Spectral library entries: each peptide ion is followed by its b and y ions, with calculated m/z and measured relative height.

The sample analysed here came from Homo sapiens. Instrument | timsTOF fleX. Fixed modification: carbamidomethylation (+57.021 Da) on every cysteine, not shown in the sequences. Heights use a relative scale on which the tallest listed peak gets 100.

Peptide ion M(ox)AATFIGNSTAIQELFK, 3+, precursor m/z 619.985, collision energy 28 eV
424.7475 | 52 = y7 2+ / 538.2330 | 27 = b5 / 604.3195 | 100 = y11 2+ / 651.3171 | 43 = b6 /
664.3665 | 37 = y5 / 777.4505 | 79 = y6 / 822.3815 | 88 = b8 / 848.4876 | 26 = y7 /
855.9567 | 77 = y16 2+ / 949.5353 | 48 = y8 / 1010.4612 | 43 = b10 / 1036.5674 | 53 = y9

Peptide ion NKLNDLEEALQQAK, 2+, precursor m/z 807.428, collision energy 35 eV
346.2085 | 99 = y3 / 470.2722 | 49 = b4 / 474.2671 | 85 = y4 / 585.2991 | 33 = b5 /
587.3511 | 67 = y5 / 698.3832 | 40 = b6 / 787.4308 | 34 = y7 / 827.4258 | 64 = b7 /
916.4734 | 59 = y8 / 956.4683 | 15 = b8 / 1029.5575 | 100 = y9 / 1140.5895 | 12 = b10 /
1144.5845 | 34 = y10 / 1258.6273 | 12 = y11 / 1268.6481 | 33 = b11 / 1371.7114 | 82 = y12 /
1396.7067 | 33 = b12

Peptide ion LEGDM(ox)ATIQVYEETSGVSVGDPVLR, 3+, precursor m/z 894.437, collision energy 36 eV
484.3242 | 45 = y4 / 562.2177 | 31 = b5 / 599.3511 | 45 = y5 / 656.3726 | 89 = y6 /
734.3026 | 66 = b7 / 755.4410 | 67 = y7 / 842.4730 | 64 = y8 / 847.3866 | 55 = b8 /
975.4452 | 100 = b9 / 998.5629 | 34 = y10 / 1060.5471 | 52 = y20 2+ / 1074.5135 | 45 = b10 /
1085.5950 | 28 = y11 / 1186.6426 | 14 = y12 / 1315.6852 | 27 = y13 / 1366.6195 | 13 = b12

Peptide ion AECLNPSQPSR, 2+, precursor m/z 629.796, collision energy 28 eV
359.2037 | 21 = y3 / 361.1176 | 37 = b3 / 474.2017 | 50 = b4 / 574.2944 | 20 = y5 /
588.2446 | 59 = b5 / 671.3471 | 100 = y6 / 785.3900 | 56 = y7 / 898.4741 | 24 = y8 /
900.3880 | 31 = b8 / 1058.5048 | 7 = y9

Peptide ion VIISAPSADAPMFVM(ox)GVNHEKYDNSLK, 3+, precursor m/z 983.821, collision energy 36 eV
326.2438 | 52 = b3 / 461.2718 | 31 = y4 / 484.3130 | 81 = b5 / 739.3621 | 55 = y6 /
739.4349 | 24 = b8 / 898.9354 | 100 = y15 2+ / 925.4989 | 51 = b10 / 1012.9821 | 61 = y17 2+ /
1048.5006 | 68 = y18 2+ / 1233.5751 | 57 = y22 2+ / 1247.6014 | 59 = y10 / 1269.0936 | 13 = y23 2+ /
1312.6096 | 61 = y24 2+ / 1369.1516 | 16 = y25 2+

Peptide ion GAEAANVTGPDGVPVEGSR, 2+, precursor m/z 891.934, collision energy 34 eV
319.1725 | 45 = y3 / 329.1456 | 35 = b4 / 400.1827 | 26 = b5 / 448.2150 | 47 = y4 /
514.2256 | 34 = b6 / 547.2834 | 56 = y5 / 613.2940 | 94 = b7 / 644.3362 | 100 = y6 /
714.3417 | 46 = b8 / 743.4046 | 58 = y7 / 771.3632 | 47 = b9 / 800.4261 | 57 = y8 /
1012.5058 | 62 = y10 / 1069.5272 | 91 = y11 / 1139.5327 | 21 = b13 / 1170.5750 | 20 = y12 /
1269.6433 | 49 = y13 / 1383.6863 | 27 = y14 / 1464.6965 | 20 = b16

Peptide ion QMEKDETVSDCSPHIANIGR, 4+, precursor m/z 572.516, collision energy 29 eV
345.2245 | 30 = y3 / 389.1489 | 59 = b3 / 390.7274 | 62 = y7 2+ / 431.6842 | 14 = b7 2+ /
439.2538 | 59 = y8 2+ / 459.2674 | 38 = y4 / 482.7698 | 51 = y9 2+ / 530.3045 | 47 = y5 /
562.7851 | 79 = y10 2+ / 620.2986 | 100 = y11 2+ / 632.2708 | 28 = b5 / 643.3886 | 43 = y6 /
663.8146 | 51 = y12 2+ / 713.3488 | 12 = y13 2+ / 763.8726 | 33 = y14 2+ / 780.4475 | 50 = y7 /
828.3939 | 46 = y15 2+ / 862.3611 | 7 = b7 / 877.5002 | 45 = y8 / 949.9549 | 58 = y17 2+ /
961.4295 | 22 = b8 / 964.5323 | 18 = y9 / 1124.5630 | 23 = y10 / 1239.5898 | 16 = y11